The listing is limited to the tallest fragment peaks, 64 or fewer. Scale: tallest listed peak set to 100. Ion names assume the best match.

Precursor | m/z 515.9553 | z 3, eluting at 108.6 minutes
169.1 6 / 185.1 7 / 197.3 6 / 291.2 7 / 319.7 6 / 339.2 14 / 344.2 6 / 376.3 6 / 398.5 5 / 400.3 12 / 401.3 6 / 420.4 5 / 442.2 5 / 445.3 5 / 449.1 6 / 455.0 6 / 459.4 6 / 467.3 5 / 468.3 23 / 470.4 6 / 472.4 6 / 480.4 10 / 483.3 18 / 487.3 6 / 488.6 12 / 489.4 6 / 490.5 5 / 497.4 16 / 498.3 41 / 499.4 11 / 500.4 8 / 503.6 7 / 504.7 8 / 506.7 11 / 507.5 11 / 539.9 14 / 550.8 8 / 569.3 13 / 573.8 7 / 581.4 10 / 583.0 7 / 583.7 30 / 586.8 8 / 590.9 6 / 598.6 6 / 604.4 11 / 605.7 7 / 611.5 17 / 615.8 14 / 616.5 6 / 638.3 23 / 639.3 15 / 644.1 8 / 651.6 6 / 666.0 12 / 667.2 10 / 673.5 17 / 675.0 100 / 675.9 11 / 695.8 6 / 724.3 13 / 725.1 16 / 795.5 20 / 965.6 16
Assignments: y1 +R[+10.0083] 185.1; y3 +PG 339.2; y4 +E 468.3; y5 +I 581.4; y5++ 291.2; y6 +G 638.3; y6++ 319.7; y7++ +I 376.3; y14++ 724.3; b5 498.3; b6 +A 569.3; b8 +PE 795.5; b10 +IG 965.6; b10++ 483.3; b11++ +I 539.9; b12++ +E 604.4; y9-H2O++ or b5-H2O 480.4; b5 isotope 499.4
Top hit: VLGIDAPEIGIEPGR[+10.0083] 99%
PTMs: a heavy SILAC label on R15
Formula: C62[13C]6H114N14[15N]4O22
Share of listed intensity explained: 35%
Bonds covered: 9 of 14
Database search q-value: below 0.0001
Observed mass: 1544.844 Da
Order taken from the database: L2-D5, P7-E8, P13-G14

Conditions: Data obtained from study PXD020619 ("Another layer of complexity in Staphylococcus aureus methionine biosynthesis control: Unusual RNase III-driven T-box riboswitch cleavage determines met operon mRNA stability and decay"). organism=Staphylococcus aureus subsp. aureus str. Newman. Proteolysis was carried out with trypsin. Ion dissociation was performed by CID. MS2 resolution: low (0.5 m/z tolerance).